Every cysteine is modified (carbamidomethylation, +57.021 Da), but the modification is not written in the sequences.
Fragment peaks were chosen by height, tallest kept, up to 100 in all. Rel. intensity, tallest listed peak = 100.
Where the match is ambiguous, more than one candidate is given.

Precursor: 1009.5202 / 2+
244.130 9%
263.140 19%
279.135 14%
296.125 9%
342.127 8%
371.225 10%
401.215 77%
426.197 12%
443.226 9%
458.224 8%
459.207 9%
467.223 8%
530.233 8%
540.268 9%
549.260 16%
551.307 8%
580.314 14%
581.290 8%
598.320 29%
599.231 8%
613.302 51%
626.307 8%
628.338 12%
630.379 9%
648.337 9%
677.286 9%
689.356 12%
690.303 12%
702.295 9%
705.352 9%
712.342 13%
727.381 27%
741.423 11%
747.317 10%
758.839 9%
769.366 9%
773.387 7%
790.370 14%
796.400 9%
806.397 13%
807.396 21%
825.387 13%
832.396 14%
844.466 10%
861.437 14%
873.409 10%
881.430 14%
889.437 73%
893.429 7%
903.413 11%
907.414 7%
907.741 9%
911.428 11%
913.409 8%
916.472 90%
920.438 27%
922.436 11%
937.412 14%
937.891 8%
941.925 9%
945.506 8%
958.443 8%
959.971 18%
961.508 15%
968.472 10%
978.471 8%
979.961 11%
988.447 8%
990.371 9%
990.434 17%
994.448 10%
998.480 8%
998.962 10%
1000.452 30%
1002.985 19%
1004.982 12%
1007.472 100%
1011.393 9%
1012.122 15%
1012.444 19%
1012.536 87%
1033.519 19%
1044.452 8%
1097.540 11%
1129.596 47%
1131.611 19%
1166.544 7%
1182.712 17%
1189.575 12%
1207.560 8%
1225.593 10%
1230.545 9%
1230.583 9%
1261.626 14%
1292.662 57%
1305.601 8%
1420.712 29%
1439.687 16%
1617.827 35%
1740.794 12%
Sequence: VSPNSLQYPAGYLGAVPER
Reliability: near certain
Mods: none; Molecular formula: C91H140N24O28; Error: -0.5 ppm; Explained intensity: 32%
Fragment ions:
y3 401.215
internal NSLQ 443.226
b5-H2O 467.223
b6-H2O 580.314
b6-NH3 581.290
b6 598.320
y6 628.338
y7 741.423
b8 889.437
y17²⁺ 916.472
y18²⁺ 959.971
y9 961.508
b9-H2O 968.472
b11-NH3 1097.540
y11 1129.596
y12 1292.662
y13 1420.712
b16 1617.827

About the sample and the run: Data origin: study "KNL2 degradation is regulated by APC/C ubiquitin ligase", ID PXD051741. Sample: Arabidopsis thaliana. Conditions of this sample: extract: IgG bead affinity purification, in-gel tryptic digest. The protein sample was treated with trypsin for digestion. Note that the instrument was maXis.